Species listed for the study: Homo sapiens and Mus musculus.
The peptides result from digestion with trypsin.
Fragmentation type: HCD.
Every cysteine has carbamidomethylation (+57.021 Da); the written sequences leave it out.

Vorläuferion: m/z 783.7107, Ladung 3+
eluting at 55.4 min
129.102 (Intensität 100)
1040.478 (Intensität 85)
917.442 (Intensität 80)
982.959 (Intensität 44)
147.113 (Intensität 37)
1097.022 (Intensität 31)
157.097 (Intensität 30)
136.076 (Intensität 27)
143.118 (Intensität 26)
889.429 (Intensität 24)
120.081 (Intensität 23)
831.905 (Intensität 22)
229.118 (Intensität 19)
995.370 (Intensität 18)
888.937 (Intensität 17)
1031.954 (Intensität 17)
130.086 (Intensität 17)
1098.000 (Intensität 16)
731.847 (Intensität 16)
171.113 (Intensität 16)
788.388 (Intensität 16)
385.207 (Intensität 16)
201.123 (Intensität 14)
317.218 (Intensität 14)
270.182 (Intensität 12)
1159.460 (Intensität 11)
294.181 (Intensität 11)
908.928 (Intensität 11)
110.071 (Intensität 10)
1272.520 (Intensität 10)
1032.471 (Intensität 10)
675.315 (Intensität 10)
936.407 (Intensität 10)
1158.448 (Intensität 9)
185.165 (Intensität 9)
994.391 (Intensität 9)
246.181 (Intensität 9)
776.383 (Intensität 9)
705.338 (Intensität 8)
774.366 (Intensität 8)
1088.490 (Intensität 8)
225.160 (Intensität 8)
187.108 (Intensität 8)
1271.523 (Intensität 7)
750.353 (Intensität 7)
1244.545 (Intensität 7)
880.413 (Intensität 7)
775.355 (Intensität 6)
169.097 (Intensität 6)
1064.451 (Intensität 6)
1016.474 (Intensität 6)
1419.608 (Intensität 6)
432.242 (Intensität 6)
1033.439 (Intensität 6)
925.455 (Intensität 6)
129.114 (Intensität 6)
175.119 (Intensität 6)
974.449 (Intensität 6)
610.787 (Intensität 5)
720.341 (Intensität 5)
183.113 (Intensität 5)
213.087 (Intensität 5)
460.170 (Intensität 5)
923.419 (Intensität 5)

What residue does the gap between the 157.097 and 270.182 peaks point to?
The two peaks differ by 113.085; this matches leucine or isoleucine (L/I), residue mass 113.084.

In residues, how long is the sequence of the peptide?
Its length is 23 residues.

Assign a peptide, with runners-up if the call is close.
#1 GVIDMGNSLIERGACAGSEDAVK	confident, 99%

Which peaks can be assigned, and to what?
a2 at 129.102, R immonium at 129.114, y1-NH3 at 130.086, int(AV-CO) at 143.118, y1 at 147.113, b2 at 157.097, int(AV) at 171.113, int(SL-H2O) at 183.113, int(SL) at 201.123, int(ID) at 229.118, y2 at 246.181, b3 at 270.182, y3 at 317.218, b4 at 385.207, y4 at 432.242, y12²⁺ at 610.787, y13²⁺ at 675.315, y7 at 705.338, y14²⁺ at 731.847, y8 at 776.383, y15²⁺ at 788.388, y16²⁺ at 831.905, y17-NH3²⁺ at 880.413, y17²⁺ at 888.937, y18-NH3²⁺ at 908.928, y18²⁺ at 917.442, y9 at 936.407, y19-NH3²⁺ at 974.449, y19²⁺ at 982.959, y20-NH3²⁺ at 1031.954, y20²⁺ at 1040.478, y11 at 1064.451, y21-NH3²⁺ at 1088.490, y21²⁺ at 1097.022